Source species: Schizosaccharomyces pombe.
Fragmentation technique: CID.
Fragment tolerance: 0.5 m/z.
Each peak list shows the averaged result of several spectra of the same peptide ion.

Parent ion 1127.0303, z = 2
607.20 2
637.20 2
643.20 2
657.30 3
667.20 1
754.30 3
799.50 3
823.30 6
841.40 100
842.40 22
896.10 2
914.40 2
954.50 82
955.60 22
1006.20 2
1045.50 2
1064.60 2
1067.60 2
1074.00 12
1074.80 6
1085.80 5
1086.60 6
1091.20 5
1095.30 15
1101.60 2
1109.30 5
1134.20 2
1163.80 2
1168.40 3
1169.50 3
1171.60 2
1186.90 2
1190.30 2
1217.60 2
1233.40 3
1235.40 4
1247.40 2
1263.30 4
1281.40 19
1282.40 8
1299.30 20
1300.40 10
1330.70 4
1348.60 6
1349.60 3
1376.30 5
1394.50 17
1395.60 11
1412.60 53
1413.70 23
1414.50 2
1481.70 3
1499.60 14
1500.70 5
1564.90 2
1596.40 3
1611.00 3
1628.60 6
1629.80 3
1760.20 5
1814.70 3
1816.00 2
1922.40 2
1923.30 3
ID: FGYAGEESPM[+15.9949]TILPSYYGVR (confidence 99%)
Mods: oxidation on M10 | Chemical formula: C103H149N23O32S | Calculated mass: 2252.0460 Da | Cleavages seen: 6 of 19 | Protein: SWI/SNF and RSC complexes subunit arp42 (arp42, Q09849) | Position in protein: 18-37 | Order taken from the database: F1-A4, G5-E6, S8-T11, L13-S15, Y16-R20
Marked peaks: 657.30 -> y5, 954.50 -> y8, 1067.60 -> y9, 1499.60 -> y13, 1628.60 -> y14, 1814.70 -> y16, 754.30 -> b7, 1299.30 -> b12, 607.20 -> b6-18, 1168.40 -> b11-18, 1281.40 -> b12-18, 1394.50 -> b13-18, 841.40 -> y7 or b8, 1412.60 -> y12 or b13, 955.60 -> y8 M+1, 1169.50 -> b11-18 M+1, 1282.40 -> b12-18 M+1, 1300.40 -> b12 M+1, 1395.60 -> b13-18 M+1, 1500.70 -> y13 M+1